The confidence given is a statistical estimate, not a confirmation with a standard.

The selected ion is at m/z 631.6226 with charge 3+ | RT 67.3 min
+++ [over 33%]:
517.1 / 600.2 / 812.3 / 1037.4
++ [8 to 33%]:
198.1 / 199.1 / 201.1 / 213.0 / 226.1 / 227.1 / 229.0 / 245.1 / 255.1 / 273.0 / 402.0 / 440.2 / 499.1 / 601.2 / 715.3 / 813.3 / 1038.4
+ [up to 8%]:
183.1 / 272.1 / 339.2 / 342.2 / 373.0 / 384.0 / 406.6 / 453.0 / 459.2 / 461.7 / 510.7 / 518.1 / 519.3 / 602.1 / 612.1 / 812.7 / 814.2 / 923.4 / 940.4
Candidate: C[Pyro-carbamidomethyl]EEDLLLPQPDC[Carbamidomethyl]PAPR
Assignment confidence: leaning, 75%
Other contenders: -
Observed mass: 1891.846 Da
What each peak is:
* 245.1 = a2
* 255.1 = y2-NH3 or b2-H2O
* 272.1 = y2
* 273.0 = b2
* 384.0 = b3-H2O
* 402.0 = b3
* 406.6 = y7(2+)
* 440.2 = y4
* 461.7 = y8-H2O(2+)
* 499.1 = b4-H2O
* 517.1 = b4
* 518.1 = b4 13C
* 519.3 = y9(2+)
* 600.2 = y5
* 601.2 = y5 13C
* 612.1 = b5-H2O
* 715.3 = y6
* 812.3 = y7
* 923.4 = y8-NH3
* 940.4 = y8
* 1037.4 = y9
* 1038.4 = y9 13C

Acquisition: Proteins were subjected to digestion with trypsin. Acquired with HCD fragmentation. MS2 resolution: low (0.5 m/z tolerance).